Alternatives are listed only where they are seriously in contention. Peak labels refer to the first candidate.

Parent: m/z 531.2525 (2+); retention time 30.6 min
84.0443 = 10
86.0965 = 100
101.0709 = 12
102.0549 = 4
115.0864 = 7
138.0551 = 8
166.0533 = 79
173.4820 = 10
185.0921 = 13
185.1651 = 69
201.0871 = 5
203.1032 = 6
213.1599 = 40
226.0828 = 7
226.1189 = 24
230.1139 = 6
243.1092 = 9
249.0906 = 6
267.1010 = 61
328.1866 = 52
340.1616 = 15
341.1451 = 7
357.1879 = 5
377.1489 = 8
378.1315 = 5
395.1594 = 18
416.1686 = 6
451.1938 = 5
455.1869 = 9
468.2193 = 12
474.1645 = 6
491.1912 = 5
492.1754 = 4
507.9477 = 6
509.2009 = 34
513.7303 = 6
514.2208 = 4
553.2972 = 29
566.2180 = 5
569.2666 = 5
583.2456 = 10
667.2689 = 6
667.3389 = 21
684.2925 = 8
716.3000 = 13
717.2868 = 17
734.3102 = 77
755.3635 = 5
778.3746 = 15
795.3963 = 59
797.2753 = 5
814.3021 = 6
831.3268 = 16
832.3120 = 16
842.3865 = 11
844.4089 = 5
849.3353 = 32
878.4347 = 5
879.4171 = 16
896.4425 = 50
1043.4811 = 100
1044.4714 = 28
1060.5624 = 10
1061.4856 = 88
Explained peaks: y_1 +M(ox) = 166.0533, y_2 +T = 267.1010, y_3 +Q = 395.1594, y_4 +N = 509.2009, y_6 +PQ = 734.3102, y_7 +D = 849.3353, b_2 +IV = 213.1599, b_3 +D = 328.1866, b_5 +PQ = 553.2972, b_6 +N = 667.3389, b_7 +Q = 795.3963, b_8 +T = 896.4425, y_1-64 = 102.0549, y_2-64 = 203.1032, y_2-18 = 249.0906, y_3-18 = 377.1489, y_3-17 = 378.1315, y_4-18 = 491.1912, y_4-17 = 492.1754, y_6-18 = 716.3000, y_6-17 = 717.2868, y_7-18 = 831.3268, y_7-17 = 832.3120, b_7-17 = 778.3746, b_8-18 = 878.4347, b_8-17 = 879.4171, a_2 = 185.1651, p = 1061.4856, internal PQ = 226.1189, internal QT = 230.1139, internal QN = 243.1092, internal PQN = 340.1616, internal DPQ = 341.1451, internal DPQN = 455.1869, internal PQNQ = 468.2193, internal PQNQT = 569.2666, Imm-Q-17 = 84.0443, Imm-L/I = 86.0965, Imm-Q = 101.0709
Candidates, best first:
* IVDPQNQTM(ox) (confidence 99%)
Modified residues: oxidation on M9
Calculated monoisotopic mass: 1060.4859 Da
Source protein: PRELI domain-containing protein 1, mitochondrial (PRELID1, Q9Y255)
Order not shown by the fragments: I1-V2, P4-Q5

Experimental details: Derived from Homo sapiens. Experimental condition: run type: fraction series; strain: SK-N-MC expressing HLA-A*02:01; material: cells; health: Ewing sarcoma; treatment: untreated; extract: HLA class I peptides (bb7.2 immunoprecipitation); fraction: 1. Data were acquired on peptides that had not been treated with a protease. Note that the instrument was Orbitrap Fusion.